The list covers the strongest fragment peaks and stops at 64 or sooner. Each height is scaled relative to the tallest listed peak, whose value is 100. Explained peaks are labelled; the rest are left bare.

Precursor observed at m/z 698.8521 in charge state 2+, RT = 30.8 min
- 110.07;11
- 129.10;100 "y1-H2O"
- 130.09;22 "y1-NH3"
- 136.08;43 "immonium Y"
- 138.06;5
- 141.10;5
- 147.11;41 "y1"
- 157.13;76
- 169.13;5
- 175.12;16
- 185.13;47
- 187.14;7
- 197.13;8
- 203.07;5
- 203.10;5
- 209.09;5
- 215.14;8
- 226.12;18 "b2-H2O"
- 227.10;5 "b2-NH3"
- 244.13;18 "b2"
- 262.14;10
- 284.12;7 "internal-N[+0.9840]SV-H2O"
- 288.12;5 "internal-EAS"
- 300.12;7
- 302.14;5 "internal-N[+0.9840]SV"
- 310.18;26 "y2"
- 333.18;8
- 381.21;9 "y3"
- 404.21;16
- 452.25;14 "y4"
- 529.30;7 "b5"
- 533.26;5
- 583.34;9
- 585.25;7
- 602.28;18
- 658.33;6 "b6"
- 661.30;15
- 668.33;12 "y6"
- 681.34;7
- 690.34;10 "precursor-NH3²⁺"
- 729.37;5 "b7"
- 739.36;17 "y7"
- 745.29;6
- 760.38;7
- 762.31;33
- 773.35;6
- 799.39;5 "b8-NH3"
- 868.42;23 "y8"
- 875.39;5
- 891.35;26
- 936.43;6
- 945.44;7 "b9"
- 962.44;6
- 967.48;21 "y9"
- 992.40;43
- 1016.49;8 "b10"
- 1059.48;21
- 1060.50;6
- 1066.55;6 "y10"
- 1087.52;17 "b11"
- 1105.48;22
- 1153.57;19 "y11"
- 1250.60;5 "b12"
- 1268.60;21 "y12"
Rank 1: KN[+0.9840]SVVEASEAAYK
Probability correct: 99%
Mods: deamidation on N2 | Explained intensity: 50% | Bond coverage: 11 of 12 | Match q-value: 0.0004 | Taxon: Oryctolagus cuniculus | Precursor neutral mass: 1395.690 Da

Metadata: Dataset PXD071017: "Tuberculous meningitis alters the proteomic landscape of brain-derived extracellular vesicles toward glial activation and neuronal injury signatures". Organism of origin: Oryctolagus cuniculus. Brain-derived extracellular vesicles were isolated from young rabbits with tuberculous meningitis (Mycobacterium tuberculosis infection) and from age-matched uninfected controls. Label-free proteomics compared the EV protein content between infected and uninfected animals, with 5 animals per group. Brain tissue EVs isolated by differential centrifugation and size exclusion chromatography; SDS solubilization, trypsin/LysC digestion, C18 desalting; nanoLC-MS/MS on Orbitrap Exploris 240, 110 min gradient, label-free. The sample: material: brain-derived extracellular vesicles. Protein digestion was performed with trypsin. Instrument for these spectra: Orbitrap Exploris 240.